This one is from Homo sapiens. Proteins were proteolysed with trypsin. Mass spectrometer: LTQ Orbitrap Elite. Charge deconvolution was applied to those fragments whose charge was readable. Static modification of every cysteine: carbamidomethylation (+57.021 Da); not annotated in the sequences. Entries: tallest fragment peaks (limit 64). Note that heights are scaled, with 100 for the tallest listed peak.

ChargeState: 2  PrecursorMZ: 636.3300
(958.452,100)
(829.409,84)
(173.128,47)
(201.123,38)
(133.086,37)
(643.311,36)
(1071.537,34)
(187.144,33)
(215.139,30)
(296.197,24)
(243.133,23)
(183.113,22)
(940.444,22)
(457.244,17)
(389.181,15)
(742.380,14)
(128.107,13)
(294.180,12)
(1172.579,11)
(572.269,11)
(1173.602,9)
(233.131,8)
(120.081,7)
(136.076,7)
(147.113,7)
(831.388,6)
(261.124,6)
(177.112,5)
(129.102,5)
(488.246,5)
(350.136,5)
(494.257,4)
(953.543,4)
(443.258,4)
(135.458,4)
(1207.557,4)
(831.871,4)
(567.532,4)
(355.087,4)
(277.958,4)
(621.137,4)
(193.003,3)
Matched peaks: y1+ +K (147.113), y2+ +F (294.180), y3+ +Y (457.244), y4+ +D (572.269), y5+ +A (643.311), y6+ +V (742.380), y7+ +S (829.409), y8+ +E (958.452), y9+ +I (1071.537), y10+ +T (1172.579), b2+ +VT (201.123), y1-H2O+ (129.102), y8-H2O+ (940.444), b2-H2O+ (183.113), b3-H2O+ (296.197), a2+ (173.128), internal TI-CO (187.144), internal TI (215.139), internal IE (243.133), internal ADY (350.136), imm. F (120.081), imm. Y (136.076)
Peptide call: VTIESVADYFK
Estimated confidence: very high, 99%
Formula: C59H90N12O19 | Calculated monoisotopic mass: 1270.6445 Da | Error: +0.7 ppm | Share of listed intensity explained: 80% | Cleavages seen: 10 of 10 | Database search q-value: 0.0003 | Protein's organism: Homo sapiens | Observed mass: 1270.645 Da | Specificity: one end was not made by the enzyme | Order taken from the database: none